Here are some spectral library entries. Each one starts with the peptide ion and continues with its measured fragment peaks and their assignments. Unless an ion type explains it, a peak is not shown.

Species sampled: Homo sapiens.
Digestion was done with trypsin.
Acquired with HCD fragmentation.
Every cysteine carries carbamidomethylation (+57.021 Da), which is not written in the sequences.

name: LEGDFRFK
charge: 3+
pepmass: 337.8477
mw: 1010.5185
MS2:
102.06   32 (imm(E))
112.09   10 (imm(R-NH3))
120.08   100 (imm(F))
129.10   85 (y1-H2O+)
130.09   58 (y1-NH3+)
147.11   62 (y1+)
215.14   29 (a2+)
243.13   15 (b2+)
284.09   13 (internal-EGD-H2O)
294.18   17 (y2+)
299.18   93 (y4++)
302.10   5 (internal-EGD)
304.18   13 (internal-FR)
356.69   23 (y5++)
385.20   50 (y6++)
432.27   6 (y3-H2O+)
433.26   13 (y3-NH3+)
440.72   97 (y7-H2O++)
449.72   19 (y7++)
450.28   29 (y3+)
476.22   10 (internal-GDFR)
597.35   49 (y4+)
712.37   11 (y5+)
Confidence: 99%

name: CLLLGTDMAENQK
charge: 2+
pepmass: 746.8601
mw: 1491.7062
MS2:
129.10   45 (y1-H2O+)
130.09   18 (y1-NH3+)
133.04   14 (a1+)
147.11   33 (y1+)
199.18   9 (internal-LL-CO)
227.18   6 (internal-LL)
246.13   100 (a2+)
274.12   96 (b2+)
359.21   7 (a3+)
372.19   6 (y3-NH3+)
387.21   86 (b3+)
389.21   19 (y3+)
518.26   10 (y4+)
589.30   10 (y5+)
720.34   15 (y6+)
835.36   8 (y7+)
936.41   10 (y8+)
975.42   7 (y9-H2O+)
976.40   8 (y9-NH3+)
993.43   58 (y9+)
1089.50   5 (y10-NH3+)
1106.52   32 (y10+)
1219.60   18 (y11+)
Confidence: 99%